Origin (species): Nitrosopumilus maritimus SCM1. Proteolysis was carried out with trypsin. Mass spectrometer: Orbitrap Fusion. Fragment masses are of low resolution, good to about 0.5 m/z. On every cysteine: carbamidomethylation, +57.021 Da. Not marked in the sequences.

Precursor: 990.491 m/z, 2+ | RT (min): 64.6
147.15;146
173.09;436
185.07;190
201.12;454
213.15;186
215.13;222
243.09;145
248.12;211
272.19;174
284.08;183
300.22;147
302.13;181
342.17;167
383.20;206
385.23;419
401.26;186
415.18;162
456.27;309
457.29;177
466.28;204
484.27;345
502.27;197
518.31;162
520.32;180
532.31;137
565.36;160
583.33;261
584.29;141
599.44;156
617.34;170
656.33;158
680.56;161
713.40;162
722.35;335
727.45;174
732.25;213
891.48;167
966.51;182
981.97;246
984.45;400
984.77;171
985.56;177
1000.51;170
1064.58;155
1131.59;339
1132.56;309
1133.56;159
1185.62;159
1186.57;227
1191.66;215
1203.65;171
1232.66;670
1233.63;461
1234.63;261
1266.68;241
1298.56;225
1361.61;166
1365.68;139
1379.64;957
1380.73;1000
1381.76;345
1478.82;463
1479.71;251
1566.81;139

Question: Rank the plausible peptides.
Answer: SIVDSVFTFEQAAEAHTK
Certainty: confident
Lower-ranked matches: none

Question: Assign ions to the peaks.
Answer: y1+ at 147.15; a2+ at 173.09; b2+ at 201.12; y2+ at 248.12; a3+ at 272.19; b3+ at 300.22; y3+ at 385.23; b4+ at 415.18; y4+ at 456.27; b5-H2O+ at 484.27; b5+ at 502.27; b6-H2O+ at 583.33; y6+ at 656.33; y7+ at 727.45; y9-H2O+ at 966.51; y9+ at 984.45; y10+ at 1131.59; y11+ at 1232.66; y11+ iso1 at 1233.63; y12-H2O+ at 1361.61; y12+ at 1379.64; y12+ iso1 at 1380.73; y13+ at 1478.82; y13+ iso1 at 1479.71

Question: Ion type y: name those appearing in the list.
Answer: y1, y2, y3, y4, y6, y7, y9, y10, y11, y12 and y13.

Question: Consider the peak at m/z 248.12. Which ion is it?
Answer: Assignment for m/z 248.12: y2+, i.e. the last 2 residues (TK), charge 1+.

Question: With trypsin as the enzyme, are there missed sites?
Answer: No.

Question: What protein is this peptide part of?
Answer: Alcohol dehydrogenase zinc-binding domain protein (Nmar_1622, A9A640), residues 324 to 341.